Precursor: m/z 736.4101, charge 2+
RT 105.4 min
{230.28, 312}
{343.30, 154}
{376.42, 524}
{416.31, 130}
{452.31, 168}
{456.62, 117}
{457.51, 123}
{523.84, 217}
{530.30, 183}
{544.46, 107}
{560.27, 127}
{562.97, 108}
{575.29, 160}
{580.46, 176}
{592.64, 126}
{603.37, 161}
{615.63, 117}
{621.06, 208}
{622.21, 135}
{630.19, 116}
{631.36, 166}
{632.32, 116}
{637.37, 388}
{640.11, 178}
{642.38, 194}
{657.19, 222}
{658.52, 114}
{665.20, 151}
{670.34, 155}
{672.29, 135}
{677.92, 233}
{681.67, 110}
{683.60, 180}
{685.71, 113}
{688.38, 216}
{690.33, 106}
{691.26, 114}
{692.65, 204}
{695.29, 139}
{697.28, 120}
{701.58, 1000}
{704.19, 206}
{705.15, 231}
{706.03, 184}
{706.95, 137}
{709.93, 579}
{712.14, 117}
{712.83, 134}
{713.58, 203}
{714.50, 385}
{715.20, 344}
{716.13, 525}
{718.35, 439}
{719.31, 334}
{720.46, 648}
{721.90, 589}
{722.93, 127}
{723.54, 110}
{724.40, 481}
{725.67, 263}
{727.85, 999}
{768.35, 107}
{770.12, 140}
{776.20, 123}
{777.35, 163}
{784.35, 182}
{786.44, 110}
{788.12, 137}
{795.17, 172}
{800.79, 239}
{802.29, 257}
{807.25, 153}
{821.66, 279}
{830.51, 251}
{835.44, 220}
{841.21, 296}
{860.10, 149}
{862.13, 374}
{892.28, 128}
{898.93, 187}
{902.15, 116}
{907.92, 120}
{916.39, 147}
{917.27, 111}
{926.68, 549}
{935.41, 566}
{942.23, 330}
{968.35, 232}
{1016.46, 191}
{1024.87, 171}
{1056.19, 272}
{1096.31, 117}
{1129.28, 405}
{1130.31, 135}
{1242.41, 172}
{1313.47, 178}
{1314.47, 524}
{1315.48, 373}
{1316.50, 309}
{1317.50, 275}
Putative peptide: [TMT6plex]-WNTGFGGFK[TMT6plex] [secure]
Modified residues: a TMT 6/10/11-plex tag on the N-terminus and a TMT 6/10/11-plex tag on K9
Theoretical neutral mass: 1470.8025 Da
Mass error: +2.1 ppm
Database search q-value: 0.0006
Precursor neutral mass: 1470.806 Da
Order taken from the database: G7-F8
Identified fragments:
y1 +K[TMT6plex] 376.42
y4 +GGF 637.37
y5 +F 784.35
y6 +G 841.21
y7 +T 942.23
b1 +[TMT6plex]-W 416.31
b2 +N 530.30
b3 +T 631.36
b4 +G 688.38
b5 +F 835.44
b6 +G 892.28
b8 +GF 1096.31
a3 603.37

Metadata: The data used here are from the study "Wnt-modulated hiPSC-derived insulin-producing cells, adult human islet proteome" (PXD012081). Organism(s): Homo sapiens. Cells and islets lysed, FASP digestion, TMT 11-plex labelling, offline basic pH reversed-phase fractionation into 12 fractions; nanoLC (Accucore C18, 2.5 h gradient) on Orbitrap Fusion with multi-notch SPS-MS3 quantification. Conditions of this sample: run type: fraction series; material: hiPSC-derived pancreatic endocrine cells and adult pancreatic islets (mixed in TMT pool); extract: basic pH reversed-phase peptide fraction. Enzymatic digestion was performed using trypsin. The measurements used Orbitrap Fusion as the mass spectrometer and CID for fragmentation. Fragment tolerance: 0.5 m/z.